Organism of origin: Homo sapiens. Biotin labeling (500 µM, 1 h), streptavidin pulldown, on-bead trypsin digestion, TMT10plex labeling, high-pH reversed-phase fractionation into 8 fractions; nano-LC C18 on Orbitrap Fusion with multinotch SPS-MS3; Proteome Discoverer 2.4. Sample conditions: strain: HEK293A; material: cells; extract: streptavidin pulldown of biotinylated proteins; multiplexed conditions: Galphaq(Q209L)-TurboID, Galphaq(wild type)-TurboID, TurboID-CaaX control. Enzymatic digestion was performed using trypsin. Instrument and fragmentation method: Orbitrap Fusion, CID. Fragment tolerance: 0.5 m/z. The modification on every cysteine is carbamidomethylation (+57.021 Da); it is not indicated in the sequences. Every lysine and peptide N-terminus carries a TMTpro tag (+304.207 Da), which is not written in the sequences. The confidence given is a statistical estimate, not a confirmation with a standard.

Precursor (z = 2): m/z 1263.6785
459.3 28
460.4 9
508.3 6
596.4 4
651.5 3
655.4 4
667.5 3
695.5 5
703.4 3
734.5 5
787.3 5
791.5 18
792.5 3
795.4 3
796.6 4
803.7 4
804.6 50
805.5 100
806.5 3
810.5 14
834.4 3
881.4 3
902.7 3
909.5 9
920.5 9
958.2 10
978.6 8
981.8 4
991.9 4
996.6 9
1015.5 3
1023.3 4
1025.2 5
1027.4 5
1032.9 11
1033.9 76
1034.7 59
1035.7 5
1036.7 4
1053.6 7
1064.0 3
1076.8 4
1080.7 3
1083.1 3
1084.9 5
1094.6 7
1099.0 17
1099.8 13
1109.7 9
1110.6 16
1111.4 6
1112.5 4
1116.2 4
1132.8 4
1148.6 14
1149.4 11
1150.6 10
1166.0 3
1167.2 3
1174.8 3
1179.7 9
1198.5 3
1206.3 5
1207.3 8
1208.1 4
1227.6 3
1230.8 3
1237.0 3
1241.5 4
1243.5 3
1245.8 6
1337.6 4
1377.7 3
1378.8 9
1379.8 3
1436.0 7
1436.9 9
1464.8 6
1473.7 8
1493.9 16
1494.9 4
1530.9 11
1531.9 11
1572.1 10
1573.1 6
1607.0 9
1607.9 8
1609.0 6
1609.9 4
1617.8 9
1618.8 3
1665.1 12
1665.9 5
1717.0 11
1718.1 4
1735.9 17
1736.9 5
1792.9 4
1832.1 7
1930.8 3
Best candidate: GPHVDVSGPDIDIEGPEGK
How sure: near certain, 99%
Theoretical neutral mass: 2525.3259 Da
Share of listed intensity explained: 31%
Backbone bonds with an ion: 14 of 18
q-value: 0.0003
From protein: Neuroblast differentiation-associated protein AHNAK (AHNAK, Q09666)
Species: Homo sapiens
Neutral mass: 2525.342 Da
Residues the ladder does not order: P9-I11, P16-E17, G18-K19
Peak labels:
b2	459.3
b2 M+1	460.4
y2	508.3
b3	596.4
a4	667.5
b4	695.5
y4	734.5
y5	791.5
b5	810.5
b6	909.5
y6	920.5
b7-H2O	978.6
b7	996.6
b8	1053.6
y18++	1083.1
b9-H2O	1132.8
y8	1148.6
b11	1378.8
b11 M+1	1379.8
y11	1473.7
b12	1493.9
b12 M+1	1494.9
y12	1530.9
y12 M+1	1531.9
b13	1607.0
b13 M+1	1607.9
y13	1617.8
y13 M+1	1618.8
y14	1717.0
b14	1735.9
b14 M+1	1736.9
b15	1792.9
y15	1832.1